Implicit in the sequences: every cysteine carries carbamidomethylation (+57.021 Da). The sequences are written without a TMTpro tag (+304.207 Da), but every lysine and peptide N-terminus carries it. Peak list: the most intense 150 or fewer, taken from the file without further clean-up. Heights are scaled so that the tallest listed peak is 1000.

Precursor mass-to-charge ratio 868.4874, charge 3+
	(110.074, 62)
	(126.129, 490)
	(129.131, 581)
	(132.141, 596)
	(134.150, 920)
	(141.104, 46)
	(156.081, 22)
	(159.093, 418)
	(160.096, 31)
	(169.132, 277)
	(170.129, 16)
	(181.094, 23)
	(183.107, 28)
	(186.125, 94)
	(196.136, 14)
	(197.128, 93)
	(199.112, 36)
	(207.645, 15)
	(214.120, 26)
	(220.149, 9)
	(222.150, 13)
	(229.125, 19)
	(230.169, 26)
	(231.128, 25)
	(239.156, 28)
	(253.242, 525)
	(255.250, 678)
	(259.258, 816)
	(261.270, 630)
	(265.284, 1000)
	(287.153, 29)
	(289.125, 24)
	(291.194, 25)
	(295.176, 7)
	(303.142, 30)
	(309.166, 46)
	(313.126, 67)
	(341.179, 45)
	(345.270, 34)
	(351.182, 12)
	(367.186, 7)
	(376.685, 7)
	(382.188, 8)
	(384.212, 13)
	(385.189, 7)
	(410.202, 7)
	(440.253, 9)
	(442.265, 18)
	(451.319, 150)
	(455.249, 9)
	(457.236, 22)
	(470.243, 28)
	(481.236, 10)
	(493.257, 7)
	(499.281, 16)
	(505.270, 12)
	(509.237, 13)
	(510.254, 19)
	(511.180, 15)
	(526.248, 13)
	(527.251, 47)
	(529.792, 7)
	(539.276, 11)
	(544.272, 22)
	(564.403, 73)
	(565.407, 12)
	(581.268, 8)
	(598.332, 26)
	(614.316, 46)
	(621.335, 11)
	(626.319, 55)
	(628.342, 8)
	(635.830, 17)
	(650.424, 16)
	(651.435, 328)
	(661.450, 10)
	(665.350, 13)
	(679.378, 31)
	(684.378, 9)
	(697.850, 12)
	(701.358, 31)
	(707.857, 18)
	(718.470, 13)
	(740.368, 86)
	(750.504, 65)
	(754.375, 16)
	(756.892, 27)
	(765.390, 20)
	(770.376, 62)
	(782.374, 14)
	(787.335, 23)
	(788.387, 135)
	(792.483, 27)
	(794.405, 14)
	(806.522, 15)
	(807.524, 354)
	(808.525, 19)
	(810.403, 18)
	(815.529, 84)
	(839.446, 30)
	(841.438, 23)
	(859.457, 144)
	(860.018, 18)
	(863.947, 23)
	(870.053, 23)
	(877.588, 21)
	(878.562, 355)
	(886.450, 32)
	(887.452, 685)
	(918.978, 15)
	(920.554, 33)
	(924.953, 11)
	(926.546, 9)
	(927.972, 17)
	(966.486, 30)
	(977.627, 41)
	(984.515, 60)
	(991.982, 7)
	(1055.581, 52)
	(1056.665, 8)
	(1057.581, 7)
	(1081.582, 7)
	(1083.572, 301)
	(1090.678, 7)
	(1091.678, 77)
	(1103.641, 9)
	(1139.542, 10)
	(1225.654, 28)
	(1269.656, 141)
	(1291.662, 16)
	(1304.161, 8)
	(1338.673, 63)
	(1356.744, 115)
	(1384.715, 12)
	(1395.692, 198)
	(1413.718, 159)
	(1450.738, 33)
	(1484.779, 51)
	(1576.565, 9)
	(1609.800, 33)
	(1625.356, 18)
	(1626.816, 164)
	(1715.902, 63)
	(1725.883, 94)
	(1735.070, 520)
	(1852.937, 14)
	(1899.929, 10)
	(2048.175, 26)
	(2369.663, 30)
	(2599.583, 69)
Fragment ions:
ion	m/z
y1 +K	451.319
y2 +L	564.403
y3 +S	651.435
y4 +V	750.504
y5 +G	807.524
y6 +A	878.562
y7 +V	977.627
y8 +N	1091.678
y19 2+	1081.582
b3 +HGD	614.316
b4 +S	701.358
b4 2+	351.182
b5 +S	788.387
b6 +V	887.452
b7 +P	984.515
b8 +V	1083.572
b9 +W	1269.656
b11 +SG	1413.718
b12 2+ +V	756.892
b13 +N	1626.816
b14 +V	1725.883
b5-H2O	770.376
b7-H2O	966.486
b9-H2O 2+	626.319
b10-H2O	1338.673
b11-H2O	1395.692
b13-NH3	1609.800
a6	859.457
a8	1055.581
Imm-W	159.093
tag reporter	126.129
tag reporter	129.131
tag reporter	132.141
tag reporter	134.150
Imm-W 13C	160.096
y2 13C	565.407
y5 13C	808.525
Plausible peptides:
1. HGDSSVPVWSGVNVAGVSLK, confident
Monoisotopic mass: 2602.4364 Da | Error: +1.5 ppm | Share of listed intensity explained: 50% | Bond coverage: 17 of 19 | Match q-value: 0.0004 | Precursor neutral mass: 2602.440 Da | Residues the ladder does not order: G2-D3, S10-G11

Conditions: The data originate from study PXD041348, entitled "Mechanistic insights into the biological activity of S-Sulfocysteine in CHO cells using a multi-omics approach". Taxonomy: Cricetulus griseus. The sample: run type: fraction series; strain: CHO-K1 GS; material: cells; extract: tryptic peptides, high pH reversed-phase fraction; fraction: fraction 4. enzyme=trypsin. The mass spectrometer used for acquisition was timsTOF Pro.